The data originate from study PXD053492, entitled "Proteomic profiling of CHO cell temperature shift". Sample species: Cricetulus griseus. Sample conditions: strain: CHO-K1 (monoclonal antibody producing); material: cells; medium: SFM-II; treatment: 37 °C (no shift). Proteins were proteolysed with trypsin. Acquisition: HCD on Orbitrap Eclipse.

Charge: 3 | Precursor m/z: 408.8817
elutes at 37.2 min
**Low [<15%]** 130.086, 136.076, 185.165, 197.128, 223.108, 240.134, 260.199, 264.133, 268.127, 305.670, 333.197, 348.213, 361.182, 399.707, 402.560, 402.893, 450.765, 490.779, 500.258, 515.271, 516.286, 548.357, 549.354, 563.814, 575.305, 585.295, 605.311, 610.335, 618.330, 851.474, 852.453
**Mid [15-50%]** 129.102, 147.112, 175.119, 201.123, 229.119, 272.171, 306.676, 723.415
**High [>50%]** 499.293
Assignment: GDRTPLPTDPR [90%]
Modified residues: none
Precursor error: -2.1 ppm
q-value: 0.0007
From protein: Peroxidasin (Pxdn, G3HBI1)
Location: 375-385
Measured neutral mass: 1223.623 Da
Order taken from the database: G1-P5, P7-D9
Peaks accounted for:
175.119,y(1)
264.133,b(5)(2+)
272.171,y(2)
575.305,y(10)-H2O(2+)
585.295,y(5)